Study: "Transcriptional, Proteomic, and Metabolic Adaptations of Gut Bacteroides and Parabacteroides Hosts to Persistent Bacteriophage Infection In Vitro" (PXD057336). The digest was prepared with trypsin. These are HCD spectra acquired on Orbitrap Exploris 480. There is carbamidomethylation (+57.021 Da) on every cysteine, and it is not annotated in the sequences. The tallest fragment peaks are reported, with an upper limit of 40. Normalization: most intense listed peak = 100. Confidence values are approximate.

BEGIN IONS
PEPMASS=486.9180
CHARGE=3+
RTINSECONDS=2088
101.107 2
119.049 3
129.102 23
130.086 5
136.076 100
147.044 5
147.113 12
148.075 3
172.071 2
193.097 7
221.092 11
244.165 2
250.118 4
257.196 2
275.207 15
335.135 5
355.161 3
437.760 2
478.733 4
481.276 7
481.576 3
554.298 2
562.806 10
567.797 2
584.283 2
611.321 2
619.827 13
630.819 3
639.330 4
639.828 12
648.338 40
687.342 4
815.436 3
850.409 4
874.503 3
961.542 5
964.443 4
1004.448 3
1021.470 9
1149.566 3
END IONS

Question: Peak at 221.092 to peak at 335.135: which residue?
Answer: Peak-to-peak difference 114.043; matches asparagine (N), residue mass 114.043.

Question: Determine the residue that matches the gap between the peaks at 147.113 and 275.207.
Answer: Observed difference: 128.094. Matching residue: lysine (K). Residue mass: 128.095.

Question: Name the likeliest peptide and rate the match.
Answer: YGNYSTNRLDKK
Chance of being right: 0.99
Other possibilities: nothing close

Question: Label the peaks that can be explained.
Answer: 101.107 imm K; 129.102 y1-H2O+; 130.086 y1-NH3+; 136.076 imm Y; 147.113 y1+; 172.071 int. GN; 193.097 a2+; 221.092 b2+; 257.196 y2-H2O+; 275.207 y2+; 335.135 b3+; 437.760 y7++; 481.276 y8++; 554.298 y9-NH3++; 562.806 y9++; 619.827 y10++; 639.330 y11-H2O++; 639.828 y11-NH3++; 648.338 y11++; 874.503 y7+; 961.542 y8+

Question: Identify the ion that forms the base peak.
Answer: m/z: 136.076 | Ion: imm Y | Description: the immonium ion of tyrosine